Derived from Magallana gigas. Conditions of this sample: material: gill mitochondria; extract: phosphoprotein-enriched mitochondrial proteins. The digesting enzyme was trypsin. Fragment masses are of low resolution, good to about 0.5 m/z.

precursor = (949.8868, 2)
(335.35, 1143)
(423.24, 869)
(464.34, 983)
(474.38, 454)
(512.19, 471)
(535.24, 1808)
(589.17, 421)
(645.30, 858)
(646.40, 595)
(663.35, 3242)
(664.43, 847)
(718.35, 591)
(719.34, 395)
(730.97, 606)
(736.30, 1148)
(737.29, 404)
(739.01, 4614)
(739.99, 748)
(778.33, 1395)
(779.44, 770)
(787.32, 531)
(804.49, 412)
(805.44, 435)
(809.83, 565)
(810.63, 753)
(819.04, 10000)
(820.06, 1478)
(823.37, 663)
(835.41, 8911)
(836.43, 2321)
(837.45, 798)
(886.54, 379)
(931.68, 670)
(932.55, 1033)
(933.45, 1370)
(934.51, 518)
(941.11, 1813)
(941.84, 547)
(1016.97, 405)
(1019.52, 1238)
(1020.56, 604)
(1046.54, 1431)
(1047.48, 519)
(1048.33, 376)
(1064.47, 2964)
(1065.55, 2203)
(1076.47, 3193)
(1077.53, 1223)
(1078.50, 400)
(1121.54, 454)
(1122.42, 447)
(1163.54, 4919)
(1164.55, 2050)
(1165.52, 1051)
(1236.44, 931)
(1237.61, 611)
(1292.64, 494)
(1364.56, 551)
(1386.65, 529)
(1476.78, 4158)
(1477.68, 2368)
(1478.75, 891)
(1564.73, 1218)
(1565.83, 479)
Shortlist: {"FDC[+57.0215]PSESGALGDQAEC[+57.0215]R": "99%"}
Molecular formula: C75H115N23O31S2
Bond coverage: 12 of 16
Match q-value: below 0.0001
Neutral mass: 1897.759 Da
Explained peaks: 335.35 (y2+) | 464.34 (y3+) | 535.24 (y4+) | 663.35 (y5+) | 778.33 (y6+) | 835.41 (y7+) | 1019.52 (y9+) | 1076.47 (y10+) | 1163.54 (y11+) | 1292.64 (y12+) | 1476.78 (y14+) | 739.01 (y14++) | 819.04 (y15++) | 423.24 (b3+) | 736.30 (b6+) | 823.37 (b7+) | 1064.47 (b10+) | 1121.54 (b11+) | 1236.44 (b12+) | 1364.56 (b13+) | 1564.73 (b15+) | 645.30 (y5-H2O+) | 809.83 (y15-H2O++) | 589.17 (b5-H2O+) | 718.35 (b6-H2O+) | 805.44 (b7-H2O+) | 933.45 (b9-H2O+) | 1046.54 (b10-H2O+) | 941.11 (precursor-H2O++) | 664.43 (y5+ isotope) | 737.29 (b6+ isotope) | 779.44 (y6+ isotope) | 836.43 (y7+ isotope) | 934.51 (b9-H2O+ isotope) | 1020.56 (y9+ isotope) | 1065.55 (b10+ isotope) | 1077.53 (y10+ isotope) | 1164.55 (y11+ isotope) | 1237.61 (b12+ isotope) | 1477.68 (y14+ isotope) | 1565.83 (b15+ isotope)